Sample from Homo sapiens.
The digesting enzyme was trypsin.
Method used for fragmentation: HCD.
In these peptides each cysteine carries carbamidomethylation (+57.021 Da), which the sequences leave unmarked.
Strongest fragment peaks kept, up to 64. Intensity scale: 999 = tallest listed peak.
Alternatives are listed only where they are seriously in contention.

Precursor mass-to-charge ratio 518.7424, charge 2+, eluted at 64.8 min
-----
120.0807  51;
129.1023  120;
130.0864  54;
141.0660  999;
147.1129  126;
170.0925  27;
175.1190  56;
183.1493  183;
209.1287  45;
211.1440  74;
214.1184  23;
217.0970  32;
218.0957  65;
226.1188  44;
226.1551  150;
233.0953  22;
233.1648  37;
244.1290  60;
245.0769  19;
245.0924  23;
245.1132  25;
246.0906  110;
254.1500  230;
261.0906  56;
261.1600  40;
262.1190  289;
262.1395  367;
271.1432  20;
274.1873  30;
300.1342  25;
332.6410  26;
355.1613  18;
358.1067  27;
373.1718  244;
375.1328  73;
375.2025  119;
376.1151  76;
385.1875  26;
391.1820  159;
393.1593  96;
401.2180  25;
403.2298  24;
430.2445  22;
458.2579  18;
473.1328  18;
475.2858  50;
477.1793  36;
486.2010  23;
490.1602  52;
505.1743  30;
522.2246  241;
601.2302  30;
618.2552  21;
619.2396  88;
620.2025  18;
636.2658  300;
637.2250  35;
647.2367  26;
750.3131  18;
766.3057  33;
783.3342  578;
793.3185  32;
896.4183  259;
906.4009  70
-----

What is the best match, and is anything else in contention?
(+43.01)-PLFNMEDK, probability 0.99

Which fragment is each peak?
imm. F at 120.08; y1-H2O at 129.10; y1-NH3 at 130.09; b1 at 141.07; y1 at 147.11; internal NM-CO at 218.10; a2 at 226.16; internal ME-CO at 233.10; internal LF-CO at 233.16; y2-H2O at 244.13; internal ED at 245.08; y2-NH3 at 245.11; internal NM at 246.09; b2 at 254.15; internal ME at 261.09; internal LF at 261.16; internal FN at 262.12; y2 at 262.14; internal MED-H2O at 358.11; y3-H2O at 373.17; internal NME at 375.13; internal LFN at 375.20; internal MED at 376.12; y3 at 391.18; internal FNM at 393.16; b3 at 401.22; internal NMED at 490.16; y4 at 522.22; y5-H2O at 618.26; y5-NH3 at 619.24; y5 at 636.27; y6-NH3 at 766.31; y6 at 783.33; y7 at 896.42

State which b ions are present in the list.
b1, b2 and b3.